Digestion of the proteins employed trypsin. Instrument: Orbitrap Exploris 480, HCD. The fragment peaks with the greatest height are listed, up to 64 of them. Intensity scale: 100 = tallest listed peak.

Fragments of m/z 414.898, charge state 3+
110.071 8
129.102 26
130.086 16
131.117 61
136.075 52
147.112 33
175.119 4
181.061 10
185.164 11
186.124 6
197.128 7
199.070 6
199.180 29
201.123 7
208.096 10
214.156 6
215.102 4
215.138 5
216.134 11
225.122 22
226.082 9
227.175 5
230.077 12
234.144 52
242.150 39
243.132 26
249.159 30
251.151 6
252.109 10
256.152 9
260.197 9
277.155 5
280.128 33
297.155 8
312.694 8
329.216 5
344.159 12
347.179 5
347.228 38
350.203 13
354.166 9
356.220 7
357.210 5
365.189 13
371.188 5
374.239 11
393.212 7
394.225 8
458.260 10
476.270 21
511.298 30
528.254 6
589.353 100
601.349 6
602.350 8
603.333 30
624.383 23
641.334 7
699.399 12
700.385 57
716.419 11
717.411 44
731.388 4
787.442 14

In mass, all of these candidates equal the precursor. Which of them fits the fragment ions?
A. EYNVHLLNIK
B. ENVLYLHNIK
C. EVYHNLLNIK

Answer B: ENVLYLHNIK.

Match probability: 0.99
What each peak is: 110.071 is imm H | 129.102 is y1-H2O | 130.086 is y1-NH3 | 136.075 is imm Y | 147.112 is y1 | 226.082 is b2-H2O | 256.152 is y4(2+) | 260.197 is y2 | 312.694 is y5(2+) | 357.210 is y3-NH3 | 365.189 is int LHN | 374.239 is y3 | 394.225 is y6(2+) | 511.298 is y4 | 528.254 is int YLHN | 624.383 is y5 | 787.442 is y6